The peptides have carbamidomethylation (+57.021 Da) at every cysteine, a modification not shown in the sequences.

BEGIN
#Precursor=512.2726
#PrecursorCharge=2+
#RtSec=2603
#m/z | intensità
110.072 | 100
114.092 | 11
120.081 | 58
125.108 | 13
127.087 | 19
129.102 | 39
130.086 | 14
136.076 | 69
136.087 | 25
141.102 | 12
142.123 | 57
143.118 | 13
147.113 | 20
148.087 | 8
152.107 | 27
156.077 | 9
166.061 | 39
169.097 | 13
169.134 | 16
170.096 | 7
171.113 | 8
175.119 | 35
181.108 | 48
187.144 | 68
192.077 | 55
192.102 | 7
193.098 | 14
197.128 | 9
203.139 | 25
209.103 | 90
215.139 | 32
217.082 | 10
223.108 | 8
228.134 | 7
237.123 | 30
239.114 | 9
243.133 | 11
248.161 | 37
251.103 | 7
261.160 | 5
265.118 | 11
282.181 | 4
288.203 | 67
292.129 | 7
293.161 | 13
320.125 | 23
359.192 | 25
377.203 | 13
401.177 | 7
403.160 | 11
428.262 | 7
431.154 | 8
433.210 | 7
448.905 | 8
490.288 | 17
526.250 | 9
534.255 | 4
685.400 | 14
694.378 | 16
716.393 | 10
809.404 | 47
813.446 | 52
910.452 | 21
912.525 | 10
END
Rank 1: LTN(+0.98)GFLETK
Confidence: confident
Calculated mass: 1022.5284 Da
Backbone bonds with an ion: 7 of 8
Observed mass: 1022.531 Da
Labelled peaks:
imm. F: 120.08
y1-H2O: 129.10
y1-NH3: 130.09
y1: 147.11
a2: 187.14
b2-H2O: 197.13
b2: 215.14
y2: 248.16
internal N(+0.98)GF: 320.13
y3-H2O: 359.19
y3: 377.20
internal N(+0.98)GFL: 433.21
y4: 490.29
b5: 534.26
y6: 694.38
y7: 809.40
y8: 910.45

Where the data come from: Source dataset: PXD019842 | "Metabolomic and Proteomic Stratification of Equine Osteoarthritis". The sample is from Equus caballus. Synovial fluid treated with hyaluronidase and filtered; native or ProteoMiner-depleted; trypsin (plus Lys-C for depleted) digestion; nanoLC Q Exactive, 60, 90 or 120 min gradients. Proteolytic enzyme: trypsin. Spectra were acquired on Q Exactive.